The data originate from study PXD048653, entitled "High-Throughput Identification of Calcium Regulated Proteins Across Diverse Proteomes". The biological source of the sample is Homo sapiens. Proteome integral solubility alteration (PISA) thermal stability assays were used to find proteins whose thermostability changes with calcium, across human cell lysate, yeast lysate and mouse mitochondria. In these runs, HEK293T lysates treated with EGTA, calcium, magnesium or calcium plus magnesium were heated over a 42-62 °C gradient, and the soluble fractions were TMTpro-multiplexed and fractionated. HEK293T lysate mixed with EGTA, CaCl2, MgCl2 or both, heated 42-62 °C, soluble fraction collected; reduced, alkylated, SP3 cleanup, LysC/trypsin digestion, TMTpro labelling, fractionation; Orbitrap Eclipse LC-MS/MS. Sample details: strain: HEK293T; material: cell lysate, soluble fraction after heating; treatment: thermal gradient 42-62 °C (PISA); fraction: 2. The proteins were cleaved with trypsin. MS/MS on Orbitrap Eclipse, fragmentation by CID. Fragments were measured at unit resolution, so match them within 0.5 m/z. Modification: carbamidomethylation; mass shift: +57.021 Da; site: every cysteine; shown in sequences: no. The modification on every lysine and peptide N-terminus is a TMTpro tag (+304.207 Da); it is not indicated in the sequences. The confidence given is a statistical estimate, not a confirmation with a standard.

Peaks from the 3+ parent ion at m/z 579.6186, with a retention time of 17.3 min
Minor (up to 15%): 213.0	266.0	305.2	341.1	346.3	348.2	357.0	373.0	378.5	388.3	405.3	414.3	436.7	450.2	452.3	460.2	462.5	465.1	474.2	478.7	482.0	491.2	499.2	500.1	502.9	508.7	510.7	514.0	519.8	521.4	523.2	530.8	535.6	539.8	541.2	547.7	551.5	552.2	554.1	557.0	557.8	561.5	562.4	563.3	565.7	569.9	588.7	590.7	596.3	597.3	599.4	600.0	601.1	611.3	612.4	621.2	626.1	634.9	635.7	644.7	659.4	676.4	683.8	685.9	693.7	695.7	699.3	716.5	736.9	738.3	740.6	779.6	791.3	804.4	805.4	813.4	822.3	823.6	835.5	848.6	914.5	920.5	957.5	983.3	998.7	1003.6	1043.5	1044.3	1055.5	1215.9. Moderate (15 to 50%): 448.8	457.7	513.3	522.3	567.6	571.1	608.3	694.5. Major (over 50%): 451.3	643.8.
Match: CSM(+15.99)NTEDGAK
How sure: 0.99
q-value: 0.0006; Species: Homo sapiens; Precursor neutral mass: 1735.834 Da
Matched peaks:
ion	m/z
y1	451.3
y4	694.5
y7++	519.8
b1	465.1
b2	552.2
b3	699.3
b4	813.4
b5	914.5
b5++	457.7
b6	1043.5
b8++	608.3
b9++	643.8
y3-NH3	562.4
y4-H2O	676.4
b5-H2O++	448.8
b6-H2O++	513.3
b7-H2O++	571.1
b8-H2O++	599.4
b9-H2O++	634.9
y2 or b6++	522.3
y1 isotope	452.3
y4 isotope	695.7